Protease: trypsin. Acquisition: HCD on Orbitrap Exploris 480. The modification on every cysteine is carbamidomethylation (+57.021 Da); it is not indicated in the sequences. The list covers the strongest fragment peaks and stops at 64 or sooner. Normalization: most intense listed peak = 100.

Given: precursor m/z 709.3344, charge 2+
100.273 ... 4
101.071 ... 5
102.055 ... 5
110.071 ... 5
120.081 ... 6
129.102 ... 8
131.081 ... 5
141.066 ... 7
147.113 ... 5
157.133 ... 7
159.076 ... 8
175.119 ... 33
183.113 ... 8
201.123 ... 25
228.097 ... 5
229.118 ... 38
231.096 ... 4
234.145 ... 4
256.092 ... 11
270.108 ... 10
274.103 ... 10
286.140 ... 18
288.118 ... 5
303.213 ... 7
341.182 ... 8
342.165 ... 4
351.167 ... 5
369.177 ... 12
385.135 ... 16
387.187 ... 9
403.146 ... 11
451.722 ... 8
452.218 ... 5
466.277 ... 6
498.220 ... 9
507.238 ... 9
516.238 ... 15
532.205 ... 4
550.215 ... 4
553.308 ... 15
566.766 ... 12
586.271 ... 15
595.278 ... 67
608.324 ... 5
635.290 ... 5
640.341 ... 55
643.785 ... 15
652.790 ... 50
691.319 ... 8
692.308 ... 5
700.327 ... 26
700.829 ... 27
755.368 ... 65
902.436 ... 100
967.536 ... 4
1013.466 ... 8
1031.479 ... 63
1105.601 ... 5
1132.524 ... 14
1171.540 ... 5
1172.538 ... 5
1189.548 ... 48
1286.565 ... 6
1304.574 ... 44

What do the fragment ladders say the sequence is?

The precursor has m/z 709.3344 and charge 2+, which gives a neutral mass of 1416.654 Da.

Here is the y series, read from the C-terminus and starting from water plus a proton (19.018):
y1 175.119: +156.101 = R
y2 303.213: +128.094 = K
y3 466.277: +163.064 = Y
y4 553.308: +87.031 = S
y5 640.341: +87.033 = S
y6 755.368: +115.027 = D
y7 902.436: +147.068 = F
y8 1031.479: +129.043 = E
y9 1132.524: +101.045 = T
y10 1189.548: +57.024 = G
y11 1304.574: +115.026 = D
Intact peptide (MH+) less the final y ion: 113.09 = L/I

Starting from a proton (1.007), the b series reads from the N-terminus:
b2 229.118: +228.111 = a gap that could be D + L/I, or E + V, or M + P
b3 286.140: +57.022 = G
b4 387.187: +101.047 = T

Peptide matched to the spectrum: IDGTEFDSSYKR, computed mass 1416.652 Da. The ladders do not distinguish L from I.

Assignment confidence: near certain
Ions assigned: 902.436: y7, 595.278: y10^2+, 755.368: y6, 1031.479: y8, 640.341: y5, 652.790: y11^2+, 1189.548: y10, 1304.574: y11, 229.118: b2, 175.119: y1, 700.829: parent-H2O^2+ M+1, 700.327: parent-H2O^2+, 201.123: a2, 286.140: b3, 586.271: y10-H2O^2+, 553.308: y4, 643.785: y11-H2O^2+, 1132.524: y9, 566.766: y9^2+, 369.177: b4-H2O, 256.092: int. DGT-H2O, 403.146: int. DGTE, 270.108: int. GTE-H2O, 274.103: int. DGT, 498.220: b5-H2O, 507.238: y8-H2O^2+, 387.187: b4, 451.722: y7^2+, 159.076: int. GT, 1013.466: y8-H2O, 141.066: int. GT-H2O, 303.213: y2, 1286.565: y11-H2O, 120.081: immonium F, 466.277: y3, 288.118: int. GTE, 131.081: int. GT-CO, 1172.538: y10-H2O M+1, 102.055: immonium E, 1171.540: y10-H2O, 231.096: int. TE